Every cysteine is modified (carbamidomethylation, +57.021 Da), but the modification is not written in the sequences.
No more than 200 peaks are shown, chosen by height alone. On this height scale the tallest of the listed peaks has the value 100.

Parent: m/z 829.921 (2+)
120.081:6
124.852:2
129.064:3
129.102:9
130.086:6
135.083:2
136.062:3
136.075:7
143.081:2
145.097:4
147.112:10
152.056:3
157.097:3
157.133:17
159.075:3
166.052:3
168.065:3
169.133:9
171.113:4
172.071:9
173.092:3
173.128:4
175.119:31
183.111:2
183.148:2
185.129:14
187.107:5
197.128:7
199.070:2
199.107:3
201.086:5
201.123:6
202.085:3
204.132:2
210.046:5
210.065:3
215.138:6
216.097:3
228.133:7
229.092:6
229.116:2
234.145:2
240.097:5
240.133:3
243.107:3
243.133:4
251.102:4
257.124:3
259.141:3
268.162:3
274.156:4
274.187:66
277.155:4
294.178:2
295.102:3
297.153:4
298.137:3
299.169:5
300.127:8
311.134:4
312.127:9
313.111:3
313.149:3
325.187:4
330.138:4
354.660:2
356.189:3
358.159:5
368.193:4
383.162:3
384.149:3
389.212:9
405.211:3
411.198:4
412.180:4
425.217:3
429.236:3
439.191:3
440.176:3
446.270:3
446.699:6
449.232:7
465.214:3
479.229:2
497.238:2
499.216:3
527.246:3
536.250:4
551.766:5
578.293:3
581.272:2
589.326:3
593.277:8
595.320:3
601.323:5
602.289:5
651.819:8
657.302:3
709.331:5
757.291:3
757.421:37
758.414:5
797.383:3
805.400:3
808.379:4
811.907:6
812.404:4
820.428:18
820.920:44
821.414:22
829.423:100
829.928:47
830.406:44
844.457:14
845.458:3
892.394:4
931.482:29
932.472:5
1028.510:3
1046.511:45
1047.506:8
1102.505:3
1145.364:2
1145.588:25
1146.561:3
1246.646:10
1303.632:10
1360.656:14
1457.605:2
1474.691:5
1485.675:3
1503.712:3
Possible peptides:
  ALNGGTVDSSPATVDVR | 99%
Modifications: none | Monoisotopic mass: 1657.8271 Da | Share of listed intensity explained: 45% | Bonds covered: 13 of 16 | Taxon: Caenorhabditis elegans | Precursor neutral mass: 1657.827 Da
Peak labels: 145.097 internal AT-CO, 157.133 a(2), 159.075 internal GT, 172.071 internal NG, 173.092 internal AT, 173.128 internal TV-CO, 175.119 y(1), 183.111 internal TV-H2O, 185.129 b(2), 201.123 internal TV, 216.097 internal GGT, 228.133 internal LN, 229.092 internal NGG, 274.187 y(2), 299.169 b(3), 330.138 internal NGGT, 356.189 b(4), 389.212 y(3), 497.238 b(6)-NH3, 589.326 y(5), 595.320 b(7)-H2O, 757.421 y(7), 797.383 b(9)-H2O, 820.920 precursor-H2O 2+, 821.414 precursor-H2O 2+ iso1, 844.457 y(8), 845.458 y(8) iso1, 931.482 y(9), 1028.510 y(10)-H2O, 1046.511 y(10), 1047.506 y(10) iso1, 1145.588 y(11), 1246.646 y(12), 1303.632 y(13), 1360.656 y(14), 1474.691 y(15)

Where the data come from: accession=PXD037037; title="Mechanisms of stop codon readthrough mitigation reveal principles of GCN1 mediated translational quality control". Species in the dataset: Caenorhabditis elegans and Homo sapiens. The digestion used trypsin. MS/MS on Q Exactive HF, fragmentation by HCD.